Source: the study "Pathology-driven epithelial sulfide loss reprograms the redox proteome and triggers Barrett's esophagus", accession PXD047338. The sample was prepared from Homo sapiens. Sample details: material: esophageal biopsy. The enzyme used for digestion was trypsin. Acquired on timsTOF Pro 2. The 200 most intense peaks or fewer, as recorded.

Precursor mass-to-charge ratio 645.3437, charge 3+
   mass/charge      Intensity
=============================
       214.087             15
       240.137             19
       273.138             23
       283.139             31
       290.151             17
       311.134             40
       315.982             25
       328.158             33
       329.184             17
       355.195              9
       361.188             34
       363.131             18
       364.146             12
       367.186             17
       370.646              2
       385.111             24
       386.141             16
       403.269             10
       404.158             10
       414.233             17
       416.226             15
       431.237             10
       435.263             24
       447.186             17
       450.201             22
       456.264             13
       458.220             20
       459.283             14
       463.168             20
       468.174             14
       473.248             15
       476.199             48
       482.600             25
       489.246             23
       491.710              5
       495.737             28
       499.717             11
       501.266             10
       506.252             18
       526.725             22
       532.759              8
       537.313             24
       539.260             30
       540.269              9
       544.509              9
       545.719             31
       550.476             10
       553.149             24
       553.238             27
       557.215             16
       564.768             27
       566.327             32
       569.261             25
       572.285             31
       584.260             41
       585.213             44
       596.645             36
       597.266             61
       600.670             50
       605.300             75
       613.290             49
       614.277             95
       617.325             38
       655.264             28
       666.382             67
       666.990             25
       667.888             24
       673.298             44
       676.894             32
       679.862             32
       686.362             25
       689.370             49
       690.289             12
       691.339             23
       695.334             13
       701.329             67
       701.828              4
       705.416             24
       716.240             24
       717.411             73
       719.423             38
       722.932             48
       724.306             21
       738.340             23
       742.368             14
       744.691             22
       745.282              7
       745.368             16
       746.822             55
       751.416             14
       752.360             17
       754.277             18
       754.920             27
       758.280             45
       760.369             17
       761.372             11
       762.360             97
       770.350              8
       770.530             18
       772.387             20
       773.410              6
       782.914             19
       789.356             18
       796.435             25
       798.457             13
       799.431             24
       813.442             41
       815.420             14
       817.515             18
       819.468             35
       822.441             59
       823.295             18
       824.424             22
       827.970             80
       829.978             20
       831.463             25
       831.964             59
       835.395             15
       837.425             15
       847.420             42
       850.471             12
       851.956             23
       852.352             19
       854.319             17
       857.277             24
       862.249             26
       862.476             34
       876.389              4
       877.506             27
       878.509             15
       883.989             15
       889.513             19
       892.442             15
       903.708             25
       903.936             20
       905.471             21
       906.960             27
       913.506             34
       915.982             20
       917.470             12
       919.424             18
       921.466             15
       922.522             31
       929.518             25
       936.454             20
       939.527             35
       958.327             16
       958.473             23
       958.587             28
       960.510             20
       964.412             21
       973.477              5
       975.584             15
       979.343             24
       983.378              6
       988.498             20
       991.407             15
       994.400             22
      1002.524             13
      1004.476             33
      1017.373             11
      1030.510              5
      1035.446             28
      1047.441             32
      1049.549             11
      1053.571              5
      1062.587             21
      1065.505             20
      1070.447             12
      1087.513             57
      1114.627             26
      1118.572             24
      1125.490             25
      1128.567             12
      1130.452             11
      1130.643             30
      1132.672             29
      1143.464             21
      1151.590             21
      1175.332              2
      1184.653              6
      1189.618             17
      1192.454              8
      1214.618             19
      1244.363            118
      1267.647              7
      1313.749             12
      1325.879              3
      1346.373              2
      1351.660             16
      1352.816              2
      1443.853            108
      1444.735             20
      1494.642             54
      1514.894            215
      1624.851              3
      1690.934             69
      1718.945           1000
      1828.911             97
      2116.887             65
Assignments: 403.269 -> y(3), 717.411 -> y(6), 958.587 -> y(8), 537.313 -> y(9)^2+, 1130.643 -> y(10), 1443.853 -> y(13), 1514.894 -> y(14), 831.463 -> y(15)^2+, 1718.945 -> y(16), 1444.735 -> b(14), 1313.749 -> y(12)-17, 673.298 -> b(7)-18, 1087.513 -> b(11)-17, 404.158 -> internal QGM[Oxidation]A, 414.233 -> internal LGDK
Top hit: SQGM[Oxidation]ALSLGDKINLSQKK
Reliability: 90%
Other possibilities: none
Mods: oxidation on M4
Elemental formula: C81H144N24O28S
Calculated monoisotopic mass: 1933.0303 Da
Share of listed intensity explained: 27%
Cleavages seen: 10 of 17
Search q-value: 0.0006
Species: Homo sapiens
Measured neutral mass: 1933.009 Da
Stretches of unproven order: S1-Q2, L6-L8, K11-I12, N13-L14, Q16-K18